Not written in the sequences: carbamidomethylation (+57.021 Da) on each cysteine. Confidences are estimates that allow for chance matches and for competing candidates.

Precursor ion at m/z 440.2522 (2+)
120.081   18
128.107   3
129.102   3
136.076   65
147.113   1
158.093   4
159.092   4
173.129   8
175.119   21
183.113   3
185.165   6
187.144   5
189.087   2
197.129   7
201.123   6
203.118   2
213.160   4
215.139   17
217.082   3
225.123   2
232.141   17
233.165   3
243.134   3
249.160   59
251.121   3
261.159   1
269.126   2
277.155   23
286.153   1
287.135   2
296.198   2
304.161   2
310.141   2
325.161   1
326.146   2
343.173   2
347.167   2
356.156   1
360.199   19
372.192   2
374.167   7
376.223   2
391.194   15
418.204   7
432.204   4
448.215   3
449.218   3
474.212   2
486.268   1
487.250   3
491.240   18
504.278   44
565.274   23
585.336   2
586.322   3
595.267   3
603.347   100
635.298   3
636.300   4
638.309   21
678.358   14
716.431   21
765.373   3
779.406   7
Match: YLVLSER
Certainty: 99%
Molecular formula: C40H66N10O12
Precursor mass error: +4.2 ppm
Intensity explained: 60%
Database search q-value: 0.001
Residues the ladder does not order: none
Annotated peaks: 136.08 Y immonium; 158.09 y1-NH3; 175.12 y1; 185.17 internal-LV-CO; 189.09 internal-SE-CO; 213.16 internal-LV; 217.08 internal-SE; 249.16 a2; 277.16 b2; 286.15 y2-H2O; 287.14 y2-NH3; 304.16 y2; 374.17 y3-NH3; 376.22 b3; 391.19 y3; 486.27 y4-H2O; 487.25 y4-NH3; 504.28 y4; 585.34 y5-H2O; 586.32 y5-NH3; 603.35 y5; 716.43 y6
Probable co-eluting peptide: VTIFADGR, 2+, precursor 439.74. Ions: 201.12 b2; 232.14 y2; 347.17 y3; 418.20 y4; 565.27 y5; 678.36 y6; 779.41 y7

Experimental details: Sampled organism(s): Moorella thermoacetica ATCC 39073. Recorded for this sample: strain: ATCC 39073. Enzymatic digestion was performed using trypsin. MS2 spectra: HCD, acquired on Orbitrap Fusion Lumos.